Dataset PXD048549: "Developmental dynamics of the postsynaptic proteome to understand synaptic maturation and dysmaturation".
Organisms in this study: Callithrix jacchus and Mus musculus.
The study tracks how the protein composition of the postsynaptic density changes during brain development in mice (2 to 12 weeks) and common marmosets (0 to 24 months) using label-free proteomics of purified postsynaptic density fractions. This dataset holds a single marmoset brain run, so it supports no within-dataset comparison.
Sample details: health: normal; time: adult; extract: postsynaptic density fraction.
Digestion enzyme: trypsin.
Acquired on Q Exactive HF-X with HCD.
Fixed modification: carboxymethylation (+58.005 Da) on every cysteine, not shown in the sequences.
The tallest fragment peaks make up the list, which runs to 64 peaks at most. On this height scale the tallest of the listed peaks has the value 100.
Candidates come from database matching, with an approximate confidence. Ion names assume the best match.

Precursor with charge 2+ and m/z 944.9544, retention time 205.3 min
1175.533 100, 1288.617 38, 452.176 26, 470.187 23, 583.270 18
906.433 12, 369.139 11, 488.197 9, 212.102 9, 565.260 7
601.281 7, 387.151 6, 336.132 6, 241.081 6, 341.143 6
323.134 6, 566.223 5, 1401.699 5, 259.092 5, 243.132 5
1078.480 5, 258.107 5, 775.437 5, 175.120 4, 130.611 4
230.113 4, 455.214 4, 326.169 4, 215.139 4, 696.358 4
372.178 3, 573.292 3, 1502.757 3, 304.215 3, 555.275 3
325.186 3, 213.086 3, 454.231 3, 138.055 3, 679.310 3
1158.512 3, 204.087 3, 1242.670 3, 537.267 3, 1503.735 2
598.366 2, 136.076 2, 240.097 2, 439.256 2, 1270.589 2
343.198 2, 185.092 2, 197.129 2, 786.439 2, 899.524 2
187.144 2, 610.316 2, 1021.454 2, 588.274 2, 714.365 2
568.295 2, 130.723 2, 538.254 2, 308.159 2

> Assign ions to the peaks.
175.120 y_1, 336.132 y_2, 566.223 y_4, 679.310 y_5, 906.433 y_7, 1021.454 y_8, 1078.480 y_9, 1175.533 y_10, 588.274 y_10++, 1288.617 y_11, 1401.699 y_12, 1502.757 y_13, 259.092 b_2, 387.151 b_3, 488.197 b_4, 601.281 b_5, 714.365 b_6, 1158.512 y_10-NH3, 241.081 b_2-H2O, 369.139 b_3-H2O, 470.187 b_4-H2O, 583.270 b_5-H2O, 696.358 b_6-H2O, 187.144 int(TI-CO), 197.129 int(TI-H2O), 212.102 int(QT-H2O), 215.139 int(TI), 230.113 int(QT), 240.097 int(EQ-H2O), 258.107 int(EQ), 325.186 int(QTI-H2O), 343.198 int(QTI), 610.316 int(PGDNLI)

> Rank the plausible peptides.
1. EEQTILPGDNLITECR (99%)

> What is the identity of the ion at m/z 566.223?
m/z 566.223 = y_4; the last 4 residues (TECR), charge 1+.

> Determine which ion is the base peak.
You are looking at y_10 at m/z 1175.533, which corresponds to the last 10 residues (PGDNLITECR), charge 1+.

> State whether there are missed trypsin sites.
No missed cleavages.

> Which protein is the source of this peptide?
DBH-like monooxygenase protein 1 (Moxd1, Q9CXI3, Mus musculus), residues 429 to 444 (shared; other genes: 1).